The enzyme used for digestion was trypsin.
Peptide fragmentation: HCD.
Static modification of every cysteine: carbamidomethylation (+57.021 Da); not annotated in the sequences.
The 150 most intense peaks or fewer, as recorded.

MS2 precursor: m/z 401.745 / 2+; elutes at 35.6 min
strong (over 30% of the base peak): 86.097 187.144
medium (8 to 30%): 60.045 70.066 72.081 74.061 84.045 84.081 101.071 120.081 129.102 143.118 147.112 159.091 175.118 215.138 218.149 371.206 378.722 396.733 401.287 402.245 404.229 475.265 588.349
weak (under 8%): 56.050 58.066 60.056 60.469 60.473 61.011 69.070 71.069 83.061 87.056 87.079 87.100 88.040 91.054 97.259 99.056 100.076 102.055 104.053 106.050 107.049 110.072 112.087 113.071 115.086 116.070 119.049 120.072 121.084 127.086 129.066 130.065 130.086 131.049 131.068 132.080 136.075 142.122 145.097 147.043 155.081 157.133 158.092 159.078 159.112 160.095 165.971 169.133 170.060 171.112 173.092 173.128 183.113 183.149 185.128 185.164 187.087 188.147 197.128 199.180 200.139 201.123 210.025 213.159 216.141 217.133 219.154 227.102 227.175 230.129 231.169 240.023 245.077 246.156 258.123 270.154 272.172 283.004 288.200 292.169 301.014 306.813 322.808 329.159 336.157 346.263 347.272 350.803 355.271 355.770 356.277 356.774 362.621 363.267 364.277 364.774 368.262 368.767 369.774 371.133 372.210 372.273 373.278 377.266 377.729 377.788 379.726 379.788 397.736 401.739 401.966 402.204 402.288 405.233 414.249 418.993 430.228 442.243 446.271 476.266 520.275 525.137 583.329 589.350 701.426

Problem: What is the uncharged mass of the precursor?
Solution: 801.475 Da, where the mass equals 2 times (m/z − 1.00728).

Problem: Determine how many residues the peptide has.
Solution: 7 amino acid residues.

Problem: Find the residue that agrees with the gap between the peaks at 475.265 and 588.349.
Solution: gap=113.084; residue=leucine or isoleucine (L/I); residue mass=113.084

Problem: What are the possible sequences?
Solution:
1. TLLAWAK - 99%

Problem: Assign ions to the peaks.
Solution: 74.061 [a1+]; 84.081 [imm(K-NH3)]; 86.097 [imm(L/I)]; 87.100 [imm(L/I) M+1]; 129.102 [y1-H2O+]; 130.086 [y1-NH3+]; 147.112 [y1+]; 157.133 [internal LA-CO]; 159.091 [imm(W)]; 160.095 [imm(W) M+1]; 185.128 [internal LA]; 187.144 [a2+]; 188.147 [a2+ M+1]; 197.128 [b2-H2O+]; 199.180 [internal LL-CO]; 200.139 [y2-H2O+]; 201.123 [y2-NH3+]; 215.138 [b2+]; 216.141 [b2+ M+1]; 218.149 [y2+]; 219.154 [y2+ M+1]; 227.175 [internal LL]; 230.129 [internal AW-CO]; 258.123 [internal AW]; 329.159 [internal AWA]; 371.206 [internal LAW]; 372.210 [internal LAW M+1]; 404.229 [y3+]; 405.233 [y3+ M+1]; 442.243 [internal LAWA]; 475.265 [y4+]; 476.266 [y4+ M+1]; 588.349 [y5+]; 589.350 [y5+ M+1]; 701.426 [y6+]

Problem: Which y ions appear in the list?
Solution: y1, y2, y3, y4, y5 and y6.

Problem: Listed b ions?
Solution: b2.

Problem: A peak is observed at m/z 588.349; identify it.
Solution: At m/z 588.349: y5+, corresponding to the last 5 residues (LAWAK), charge 1+.